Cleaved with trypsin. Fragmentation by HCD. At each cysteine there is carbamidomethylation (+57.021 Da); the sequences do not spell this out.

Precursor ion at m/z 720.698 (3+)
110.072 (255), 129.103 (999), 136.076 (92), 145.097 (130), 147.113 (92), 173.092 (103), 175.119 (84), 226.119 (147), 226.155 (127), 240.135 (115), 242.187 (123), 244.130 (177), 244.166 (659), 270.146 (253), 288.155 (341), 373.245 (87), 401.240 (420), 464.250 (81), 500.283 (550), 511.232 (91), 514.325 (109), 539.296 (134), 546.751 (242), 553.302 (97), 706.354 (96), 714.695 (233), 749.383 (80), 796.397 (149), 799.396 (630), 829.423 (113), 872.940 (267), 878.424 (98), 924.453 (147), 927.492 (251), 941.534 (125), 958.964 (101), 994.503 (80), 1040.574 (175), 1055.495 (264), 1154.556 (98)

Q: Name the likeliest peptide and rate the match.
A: ATDKSFVEKVMQEQGTHPK
Confidence: 99%

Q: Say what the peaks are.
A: immonium H = 110.072, y1-H2O = 129.103, a2 = 145.097, y1 = 147.113, b2 = 173.092, y2-H2O = 226.155, internal-DK = 244.130, y2 = 244.166, y5 = 539.296, b10²⁺ = 553.302, y12²⁺ = 706.354, prec-H2O³⁺ = 714.695, b7 = 749.383, y7 = 796.397, y14²⁺ = 829.423, y15²⁺ = 872.940, b8 = 878.424, y8 = 924.453, b17²⁺ = 958.964, y17²⁺ = 994.503, y9 = 1055.495, y10 = 1154.556

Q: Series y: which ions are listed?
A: y1, y2, y5, y7, y8, y9, y10, y12, y14, y15 and y17.

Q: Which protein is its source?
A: Myosin-9 (MYH9, P35579), residues 537 to 555.

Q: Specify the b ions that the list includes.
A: b2, b7, b8, b10 and b17.